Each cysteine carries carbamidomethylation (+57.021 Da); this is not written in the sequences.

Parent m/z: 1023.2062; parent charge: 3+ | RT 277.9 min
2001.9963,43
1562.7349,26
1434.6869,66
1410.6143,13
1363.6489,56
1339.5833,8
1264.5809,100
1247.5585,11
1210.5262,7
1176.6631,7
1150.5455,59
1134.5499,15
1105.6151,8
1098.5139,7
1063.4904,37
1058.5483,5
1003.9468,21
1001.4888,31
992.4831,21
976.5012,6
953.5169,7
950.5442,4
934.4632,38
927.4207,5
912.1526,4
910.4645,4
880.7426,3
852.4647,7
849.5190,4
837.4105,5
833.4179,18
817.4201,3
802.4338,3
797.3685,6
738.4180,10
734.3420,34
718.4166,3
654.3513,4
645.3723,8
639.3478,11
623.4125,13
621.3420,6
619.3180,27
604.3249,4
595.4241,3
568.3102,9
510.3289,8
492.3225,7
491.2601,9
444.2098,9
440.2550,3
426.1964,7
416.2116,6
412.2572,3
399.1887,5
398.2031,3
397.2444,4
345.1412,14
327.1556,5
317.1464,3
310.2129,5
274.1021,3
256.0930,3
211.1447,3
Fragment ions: y4 = 491.2601 | y5 +Q = 619.3180 | y6 +D = 734.3420 | y7 +V = 833.4179 | y8 +T = 934.4632 | y9 +E = 1063.4904 | y10 +S = 1150.5455 | y11 +N = 1264.5809 | y12 +V = 1363.6489 | y13 +A = 1434.6869 | y14 +Q = 1562.7349 | y19 = 2001.9963 | y19^2 = 1001.4888 | b3 +GTD = 274.1021 | b4 +A = 345.1412 | b5 +V = 444.2098 | b7 +PI = 654.3513 | b10 +VSL = 953.5169 | y11-NH3 = 1247.5585 | y19-H2O^2 = 992.4831 | b3-H2O = 256.0930 | b5-H2O = 426.1964 | a4 = 317.1464 | internal-PI = 211.1447 | internal-VPI = 310.2129 | internal-PIVS = 397.2444 | internal-LQAV = 412.2572 | internal-PGATL = 440.2550 | internal-PIVSL = 510.3289 | internal-PGATLQ = 568.3102 | internal-PIVSLL = 623.4125
Peptide: GTDAVPIVSLLPGATLQAVNSETVDQSTQR
ID confidence: almost certain, 99%
Modified residues: none | Formula: C130H219N37O48 | Theoretical neutral mass: 3066.5833 Da | Error: +4.4 ppm | Bonds covered: 17 of 29 | Species: Toxoplasma gondii | Observed mass: 3066.597 Da | Residues whose order the peaks leave open: G1-D3, P6-I7, V8-L10, P12-L16, S27-R30

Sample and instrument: The study covers Homo sapiens and Toxoplasma gondii RH. Sample details: strain: RH AP2XII-1 mAID / AP2XI-2 mAID; material: infected human foreskin fibroblast cells; genotype: AP2XII-1 and AP2XI-2 conditional double knockdown (auxin-inducible degron); treatment: indole-3-acetic acid (AP2 depletion); time: 48 h; medium: DMEM with 10% fetal bovine serum. The enzyme used for digestion was trypsin. MS/MS acquired on Q Exactive HF.